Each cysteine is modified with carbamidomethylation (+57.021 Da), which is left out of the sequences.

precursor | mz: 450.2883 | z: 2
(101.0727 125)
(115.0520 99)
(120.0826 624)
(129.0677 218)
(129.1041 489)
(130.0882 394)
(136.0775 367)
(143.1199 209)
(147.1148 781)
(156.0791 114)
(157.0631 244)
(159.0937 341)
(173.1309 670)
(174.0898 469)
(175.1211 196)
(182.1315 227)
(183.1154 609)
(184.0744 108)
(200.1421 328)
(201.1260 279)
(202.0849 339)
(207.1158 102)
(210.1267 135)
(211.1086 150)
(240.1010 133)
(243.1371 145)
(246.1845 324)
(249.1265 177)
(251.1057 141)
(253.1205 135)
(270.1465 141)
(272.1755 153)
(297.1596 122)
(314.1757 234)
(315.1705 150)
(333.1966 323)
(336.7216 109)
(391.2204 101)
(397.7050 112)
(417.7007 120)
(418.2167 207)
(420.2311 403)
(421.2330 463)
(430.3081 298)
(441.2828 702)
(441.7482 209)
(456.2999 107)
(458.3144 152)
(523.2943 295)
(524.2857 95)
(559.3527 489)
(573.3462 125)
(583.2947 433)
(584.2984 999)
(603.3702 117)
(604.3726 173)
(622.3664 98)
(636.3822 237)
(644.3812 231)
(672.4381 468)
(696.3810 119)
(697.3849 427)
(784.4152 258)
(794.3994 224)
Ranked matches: {"QVIEAIVK": 0.99}
PTMs: none
Formula: C41H74N10O12
Calculated monoisotopic mass: 898.5488 Da
Mass error: +14.7 ppm
Bonds covered: 5 of 7
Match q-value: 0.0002
Species: Carnobacterium divergens
Observed mass: 898.562 Da
Residues the ladder does not order: Q1-V2, A5-I6
Ions assigned: 101.0727 = a1+ | 129.1041 = y1-H2O+ | 130.0882 = y1-NH3+ | 147.1148 = y1+ | 200.1421 = a2+ | 210.1267 = b2-H2O+ | 211.1086 = b2-NH3+ | 246.1845 = y2+ | 314.1757 = int. IEA | 336.7216 = y6++ | 430.3081 = y4+ | 441.2828 = p-H2O++ | 523.2943 = b5-H2O+ | 559.3527 = y5+ | 636.3822 = b6-H2O+ | 672.4381 = y6+
Apparently also in the isolation window: NSLYSWK (2+), giving 202.0849 = b2+ | 315.1705 = b3+ | 333.1966 = y2+ | 420.2311 = y3+ | 583.2947 = y4+ | 696.3810 = y5+

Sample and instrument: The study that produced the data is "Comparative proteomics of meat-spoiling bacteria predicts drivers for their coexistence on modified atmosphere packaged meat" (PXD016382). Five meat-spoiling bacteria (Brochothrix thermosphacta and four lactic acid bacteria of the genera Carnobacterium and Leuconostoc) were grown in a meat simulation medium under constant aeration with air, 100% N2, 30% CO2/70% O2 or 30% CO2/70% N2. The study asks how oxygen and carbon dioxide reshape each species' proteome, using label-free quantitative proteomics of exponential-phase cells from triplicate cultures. The sample: material: bacterial cells; medium: meat simulation medium; time: exponential growth phase. Protein digestion was performed with trypsin. Instrument used: Q Exactive HF-X. Fragmentation used: HCD.